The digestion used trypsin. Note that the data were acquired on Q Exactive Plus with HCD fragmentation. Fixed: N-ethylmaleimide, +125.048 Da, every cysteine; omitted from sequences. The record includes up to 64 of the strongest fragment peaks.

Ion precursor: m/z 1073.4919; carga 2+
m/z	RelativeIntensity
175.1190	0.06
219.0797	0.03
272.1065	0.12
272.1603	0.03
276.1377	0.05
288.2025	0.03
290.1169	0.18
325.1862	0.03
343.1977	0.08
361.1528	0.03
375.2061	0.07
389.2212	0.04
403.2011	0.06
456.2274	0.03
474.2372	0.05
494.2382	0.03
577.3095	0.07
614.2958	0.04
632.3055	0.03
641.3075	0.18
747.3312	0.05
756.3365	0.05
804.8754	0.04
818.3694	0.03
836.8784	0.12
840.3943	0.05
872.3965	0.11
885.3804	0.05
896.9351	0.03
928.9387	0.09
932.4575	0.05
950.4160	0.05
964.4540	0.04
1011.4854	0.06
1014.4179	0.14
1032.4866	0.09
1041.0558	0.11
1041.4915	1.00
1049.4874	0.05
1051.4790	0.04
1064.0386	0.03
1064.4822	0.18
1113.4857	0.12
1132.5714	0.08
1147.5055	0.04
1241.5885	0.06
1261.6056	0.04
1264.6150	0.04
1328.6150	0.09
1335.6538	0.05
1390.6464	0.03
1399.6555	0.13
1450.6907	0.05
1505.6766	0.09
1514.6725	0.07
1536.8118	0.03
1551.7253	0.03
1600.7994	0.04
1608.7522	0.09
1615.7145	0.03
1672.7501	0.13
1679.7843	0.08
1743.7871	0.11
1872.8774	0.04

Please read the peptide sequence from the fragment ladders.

The precursor has m/z 1073.4919 and charge 2+, which gives a neutral mass of 2144.969 Da.

y ladder (C-terminus first), start = water + proton (19.018):
y1 175.1190: +156.1012 = R
y? 494.2382: +319.1192 = a gap of unknown composition
y? 641.3075: +147.0693 = F
y? 756.3365: +115.0290 = D
y? 885.3804: +129.0439 = E
y? 1014.4179: +129.0375 = E
y? 1113.4857: +99.0678 = V
y? 1241.5885: +128.1028 = K
y? 1328.6150: +87.0265 = S
y? 1399.6555: +71.0405 = A
y? 1514.6725: +115.0170 = D
y? 1615.7145: +101.0420 = T
y? 1672.7501: +57.0356 = G
y? 1743.7871: +71.0370 = A
Last y -> MH+ (whole peptide): 402.19 = a gap of unknown composition

b ladder, starting at 1.007 for a proton, read from the N-terminus:
b2 219.0797: +218.0724 = a gap, perhaps A + M(+15.99), or M + S
b3 290.1169: +71.0372 = A
b4 403.2011: +113.0842 = L/I
b5 474.2372: +71.0361 = A
b7 632.3055: +158.0683 = a gap, perhaps A + S, or G + T
b8 747.3312: +115.0257 = D
b9 818.3694: +71.0382 = A
b? 1132.5714: +314.2020 = a gap of unknown composition
b? 1261.6056: +129.0342 = E
b? 1390.6464: +129.0408 = E
b? 1505.6766: +115.0302 = D

Combined: <218.0724>ALAGTDASKVEEDF<319.1192>R. These steps give only the mass of each gap. Each L may be isoleucine.

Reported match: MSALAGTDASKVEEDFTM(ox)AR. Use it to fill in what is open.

218.0724 Da is MS, whose residues add up to 218.073.
319.1192 Da is TM(ox)A, whose residues add up to 319.120.
Calculated mass 2144.972 Da; observed 2144.969 Da.

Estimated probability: 0.99
Identified fragments: y1 at 175.1190, b2 at 219.0797, b3-H2O at 272.1065, SAL internal at 272.1603, b3 at 290.1169, SALA internal at 343.1977, a4 at 375.2061, b4 at 403.2011, b5-H2O at 456.2274, b5 at 474.2372, y4 at 494.2382, y5-CH4SO at 577.3095, b7-H2O at 614.2958, b7 at 632.3055, y5 at 641.3075, b8 at 747.3312, y6 at 756.3365, y15-CH4SO++ at 804.8754, b9 at 818.3694, y15++ at 836.8784, y16-CH4SO++ at 840.3943, y16++ at 872.3965, y7 at 885.3804, y17-CH4SO++ at 896.9351, y17++ at 928.9387, y18-CH4SO++ at 932.4575, y8-CH4SO at 950.4160, y18++ at 964.4540, y8 at 1014.4179, parent-CH4SO++ at 1041.4915, y9-CH4SO at 1049.4874, parent-H2O++ at 1064.4822, y9 at 1113.4857, b12 at 1132.5714, y10 at 1241.5885, b13 at 1261.6056, y11-CH4SO at 1264.6150, y11 at 1328.6150, y12-CH4SO at 1335.6538, b14 at 1390.6464, y12 at 1399.6555, b15 at 1505.6766, y13 at 1514.6725, y14-CH4SO at 1551.7253, y15-CH4SO at 1608.7522, y14 at 1615.7145, y15 at 1672.7501, y16-CH4SO at 1679.7843, y16 at 1743.7871